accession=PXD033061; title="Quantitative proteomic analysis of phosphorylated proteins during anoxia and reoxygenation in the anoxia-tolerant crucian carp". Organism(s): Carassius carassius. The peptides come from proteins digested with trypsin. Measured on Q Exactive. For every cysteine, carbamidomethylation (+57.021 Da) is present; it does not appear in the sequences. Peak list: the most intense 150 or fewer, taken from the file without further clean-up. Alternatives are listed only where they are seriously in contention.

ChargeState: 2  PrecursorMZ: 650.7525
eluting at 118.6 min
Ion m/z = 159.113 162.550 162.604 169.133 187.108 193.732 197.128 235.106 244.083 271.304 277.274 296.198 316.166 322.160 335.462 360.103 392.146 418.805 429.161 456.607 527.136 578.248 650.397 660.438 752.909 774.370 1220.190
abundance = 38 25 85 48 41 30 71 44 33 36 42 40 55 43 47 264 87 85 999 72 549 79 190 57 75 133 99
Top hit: VSFEDPVPS[+79.9663]DE 0.90
Mods: phosphorylation on S9; Formula: C53H78N11O25P; Mass error: -0.3 ppm; Bonds covered: 3 of 10; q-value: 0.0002; Order taken from the database: V1-S2, F3-D5, P6-V7, P8-E11
Identified fragments: a2 (159.113), internal-PV-28 (169.133), b2 (187.108), internal-PV (197.128), internal-SF (235.106), b3-18 (316.166), internal-FED (392.146), y4-98 (429.161), y4 (527.136), b5 (578.248), b7 (774.370)